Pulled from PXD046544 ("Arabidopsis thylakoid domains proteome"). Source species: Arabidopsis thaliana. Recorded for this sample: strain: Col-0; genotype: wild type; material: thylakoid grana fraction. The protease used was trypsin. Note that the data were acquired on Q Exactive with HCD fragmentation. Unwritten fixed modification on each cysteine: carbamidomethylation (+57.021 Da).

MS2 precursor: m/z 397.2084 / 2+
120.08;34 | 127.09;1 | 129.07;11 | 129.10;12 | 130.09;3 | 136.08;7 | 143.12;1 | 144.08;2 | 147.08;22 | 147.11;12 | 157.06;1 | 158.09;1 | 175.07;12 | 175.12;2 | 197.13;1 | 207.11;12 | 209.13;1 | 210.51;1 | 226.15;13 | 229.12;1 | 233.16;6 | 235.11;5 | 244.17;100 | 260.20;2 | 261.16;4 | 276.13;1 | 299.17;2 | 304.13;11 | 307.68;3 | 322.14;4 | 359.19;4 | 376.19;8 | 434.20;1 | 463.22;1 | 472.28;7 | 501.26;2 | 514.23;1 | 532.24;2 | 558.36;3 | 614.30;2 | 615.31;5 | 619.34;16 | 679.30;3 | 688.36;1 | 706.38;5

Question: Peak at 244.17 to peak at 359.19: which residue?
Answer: Peak-to-peak difference 115.02; matches aspartate (D), residue mass 115.03.

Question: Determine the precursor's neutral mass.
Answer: 792.402 Da, from (m/z − 1.00728) × 2.

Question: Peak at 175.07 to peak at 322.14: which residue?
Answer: The observed gap, 147.07, agrees with the residue mass of phenylalanine (F), 147.07.

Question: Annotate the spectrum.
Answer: imm F at 120.08, y1-H2O at 129.10, y1-NH3 at 130.09, a2 at 147.08, y1 at 147.11, b2-H2O at 157.06, b2 at 175.07, int SF-CO at 207.11, y2-H2O at 226.15, int LD at 229.12, int FL-CO at 233.16, int SF at 235.11, y2 at 244.17, int FL at 261.16, b3-H2O at 304.13, b3 at 322.14, y3 at 359.19, int FLD at 376.19, int SFLD at 463.22, y4 at 472.28, b5-H2O at 532.24, y5 at 619.34, y6-H2O at 688.36, y6 at 706.38

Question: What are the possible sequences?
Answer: SSFLDPK, firm, 99%

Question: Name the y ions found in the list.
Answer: y1, y2, y3, y4, y5 and y6.

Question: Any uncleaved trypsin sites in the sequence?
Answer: It has none.